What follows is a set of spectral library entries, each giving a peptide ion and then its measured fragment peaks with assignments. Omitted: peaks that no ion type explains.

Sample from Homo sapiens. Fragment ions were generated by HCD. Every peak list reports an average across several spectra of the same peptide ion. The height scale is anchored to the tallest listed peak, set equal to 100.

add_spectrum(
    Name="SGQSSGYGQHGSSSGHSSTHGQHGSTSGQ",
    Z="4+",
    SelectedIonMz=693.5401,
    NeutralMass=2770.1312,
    mz=np.array([101.071, 110.071, 117.065, 130.050, 136.075, 145.060, 147.076, 186.087, 195.087, 204.098, 256.092, 273.119, 291.129, 360.152, 536.229, 673.289, 702.294, 775.657, 804.669, 827.677, 828.009, 833.681, 858.366, 883.367, 891.872, 960.400, 995.427, 1052.939, 1096.465, 1183.509, 1270.537]),
    intensity=np.array([47.5, 78.2, 26.5, 34.0, 25.4, 78.6, 62.8, 36.8, 31.3, 85.2, 24.8, 100.0, 36.8, 32.6, 26.6, 54.1, 33.7, 45.6, 61.8, 28.5, 64.0, 92.0, 60.3, 26.6, 61.6, 71.4, 38.3, 30.1, 34.0, 28.7, 27.6]),
    ann=["imm. Q", "imm. H", "a2", "y1-NH3", "imm. Y", "b2", "y1", "y2-H2O", "internal-HG", "y2", "b3-NH3", "b3", "y3", "b4", "y6", "y7", "y22^3", "y24^3", "y25^3", "b26^3", "b26^3 13C", "y26^3", "y9", "y19-NH3^2", "y19^2", "y20^2", "y10", "y22^2", "y11", "y12", "y13"]
)
Assignment confidence: firm

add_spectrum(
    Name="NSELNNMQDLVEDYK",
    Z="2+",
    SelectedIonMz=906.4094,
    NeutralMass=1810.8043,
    mz=np.array([102.055, 129.102, 130.086, 136.076, 147.112, 174.087, 184.071, 185.055, 202.082, 229.093, 310.176, 313.114, 314.098, 331.125, 357.177, 425.203, 536.235, 554.245, 653.314, 766.395, 881.424, 992.459, 1009.482, 1140.523, 1254.567, 1368.607, 1369.611]),
    intensity=np.array([21.3, 55.5, 16.3, 69.0, 33.8, 19.7, 26.8, 21.4, 100.0, 17.0, 92.3, 39.6, 18.5, 80.5, 16.9, 41.2, 23.9, 72.7, 46.7, 43.2, 42.0, 22.9, 26.7, 25.2, 16.3, 19.8, 21.4]),
    ann=["imm. E", "y1-H2O", "y1-NH3", "imm. Y", "y1", "a2", "b2-H2O", "b2-NH3", "b2", "internal-NN", "y2", "b3-H2O", "b3-NH3", "b3", "internal-ELN", "y3", "y4-H2O", "y4", "y5", "y6", "y7", "y8-NH3", "y8", "y9", "y10", "y11", "b12-H2O"]
)
Assignment confidence: firm

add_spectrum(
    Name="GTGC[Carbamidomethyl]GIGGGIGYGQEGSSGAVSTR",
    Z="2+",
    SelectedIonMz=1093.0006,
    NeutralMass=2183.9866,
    mz=np.array([133.043, 175.119, 218.059, 275.081, 276.167, 363.199, 376.129, 415.140, 433.151, 462.267, 528.224, 533.305, 585.245, 590.326, 677.358, 699.288, 764.390, 812.373, 821.411, 950.453, 1078.511, 1135.534, 1298.597, 1355.618, 1468.703, 1469.705, 1525.723, 1526.726, 1582.745, 1639.767, 1640.769]),
    intensity=np.array([38.7, 34.6, 15.6, 12.9, 13.1, 64.0, 6.9, 12.6, 8.3, 21.8, 26.7, 7.1, 8.6, 23.4, 22.7, 9.9, 13.0, 14.4, 59.7, 32.8, 13.5, 77.4, 25.7, 100.0, 10.5, 11.0, 15.6, 16.7, 21.2, 62.1, 69.0]),
    ann=["imm. C(cam)", "y1", "internal-GC[Carbamidomethyl]", "internal-GC[Carbamidomethyl]G", "y2", "y3", "b4", "b5-H2O", "b5", "y4", "b6-H2O", "y5", "b7-H2O", "y6", "y7", "b9-H2O", "y8", "b10-H2O", "y9", "y10", "y11", "y12", "y13", "y14", "y15", "y15 13C", "y16", "y16 13C", "y17", "y18", "y18 13C"]
)
Assignment confidence: firm

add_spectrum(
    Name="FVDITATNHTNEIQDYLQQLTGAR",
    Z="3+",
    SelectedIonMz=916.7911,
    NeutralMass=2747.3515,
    mz=np.array([120.081, 136.076, 175.119, 215.140, 219.149, 247.144, 303.177, 362.171, 404.225, 517.312, 645.368, 773.424, 886.512, 1049.569, 1164.592, 1292.659, 1648.841]),
    intensity=np.array([78.8, 22.5, 8.0, 11.9, 100.0, 34.8, 29.0, 85.8, 24.4, 30.0, 30.2, 58.5, 33.4, 40.9, 33.9, 45.2, 8.2]),
    ann=["imm. F", "imm. Y", "y1", "internal-IT", "a2", "b2", "y3", "b3", "y4", "y5", "y6", "y7", "y8", "y9", "y10", "y11", "y14"]
)
Assignment confidence: firm